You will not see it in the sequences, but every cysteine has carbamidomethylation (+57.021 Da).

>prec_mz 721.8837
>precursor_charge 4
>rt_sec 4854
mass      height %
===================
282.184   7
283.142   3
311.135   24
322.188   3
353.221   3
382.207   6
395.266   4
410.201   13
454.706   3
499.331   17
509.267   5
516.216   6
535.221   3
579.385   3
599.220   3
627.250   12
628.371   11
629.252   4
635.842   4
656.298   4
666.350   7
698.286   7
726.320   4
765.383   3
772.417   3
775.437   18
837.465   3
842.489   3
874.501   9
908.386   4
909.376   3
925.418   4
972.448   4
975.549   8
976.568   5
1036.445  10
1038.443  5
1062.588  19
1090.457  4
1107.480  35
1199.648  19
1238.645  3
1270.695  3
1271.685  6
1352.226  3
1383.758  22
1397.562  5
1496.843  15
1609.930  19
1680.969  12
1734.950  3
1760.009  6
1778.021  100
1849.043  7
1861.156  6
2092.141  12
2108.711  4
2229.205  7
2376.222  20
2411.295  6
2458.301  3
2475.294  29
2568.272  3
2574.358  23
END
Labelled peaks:
a3: 283.142
b3: 311.135
int. IAH: 322.188
a4: 382.207
b4: 410.201
y4: 499.331
b5: 509.267
int. PALIIA: 579.385
y5: 628.371
y11^2: 635.842
b6: 656.298
y6: 775.437
y7: 874.501
b8: 908.386
b9-CH4SO: 972.448
y8: 975.549
b9: 1036.445
y9: 1062.588
b10-NH3: 1090.457
b10: 1107.480
y10: 1199.648
y11: 1270.695
y12: 1383.758
y13: 1496.843
y14: 1609.930
y15: 1680.969
y16-H2O: 1760.009
y16: 1778.021
y17: 1849.043
y19: 2092.141
y20: 2229.205
y21: 2376.222
y22-CH4SO: 2411.295
y22-NH3: 2458.301
y22: 2475.294
y23: 2574.358
First choice: (pyro)-QAQVVM(ox)HDQAPALIIAHSTVFEPVRK (99%)
Mods: cyclisation to pyroglutamate on the N-terminus and oxidation on M6
Calculated monoisotopic mass: 2883.5065 Da
Matched intensity: 80%
Protein match: Dipeptide-binding protein (dppA, P23847)
Species: Escherichia coli

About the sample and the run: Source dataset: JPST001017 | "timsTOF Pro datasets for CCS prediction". In terms of species, the sample is from Escherichia coli. Sample details: run type: fraction series; extract: tryptic digest, SCX StageTip fractionation; fraction: SCX fraction 1. Digestion: trypsin. Mass spectrometer: timsTOF Pro.